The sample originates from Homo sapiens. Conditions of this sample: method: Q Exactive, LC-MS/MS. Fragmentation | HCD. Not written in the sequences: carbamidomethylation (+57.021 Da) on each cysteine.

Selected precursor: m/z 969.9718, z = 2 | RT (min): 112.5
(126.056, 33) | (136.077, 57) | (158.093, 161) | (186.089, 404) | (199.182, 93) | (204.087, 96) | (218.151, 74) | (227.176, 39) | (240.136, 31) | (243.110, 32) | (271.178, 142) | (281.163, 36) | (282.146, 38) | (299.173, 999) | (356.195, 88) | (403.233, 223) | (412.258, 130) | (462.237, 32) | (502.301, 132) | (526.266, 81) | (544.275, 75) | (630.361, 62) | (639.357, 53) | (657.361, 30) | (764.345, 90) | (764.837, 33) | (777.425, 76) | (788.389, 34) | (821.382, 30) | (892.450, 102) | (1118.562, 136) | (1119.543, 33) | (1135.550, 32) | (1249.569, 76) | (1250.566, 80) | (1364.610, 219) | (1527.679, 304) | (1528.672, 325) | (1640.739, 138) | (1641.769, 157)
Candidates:
#1 NAIIYNN(deam)NEDFQVGQAK (confidence 0.65)
#2 NAIIYN(deam)NNEDFQVGQAK (confidence 0.30)
Protein's organism: Homo sapiens
Identified fragments (best match): 218.151 (y2), 403.233 (y4), 502.301 (y5), 630.361 (y6), 777.425 (y7), 892.450 (y8), 1135.550 (y10), 1250.566 (y11), 1364.610 (y12), 1527.679 (y13), 764.345 (y13^2), 1640.739 (y14), 186.089 (b2), 299.173 (b3), 412.258 (b4), 281.163 (b3-H2O), 282.146 (b3-NH3), 158.093 (a2), 271.178 (a3), 199.182 (internal II-CO), 227.176 (internal II), 356.195 (internal VGQA), 136.077 (imm Y), 1528.672 (y13 M+1)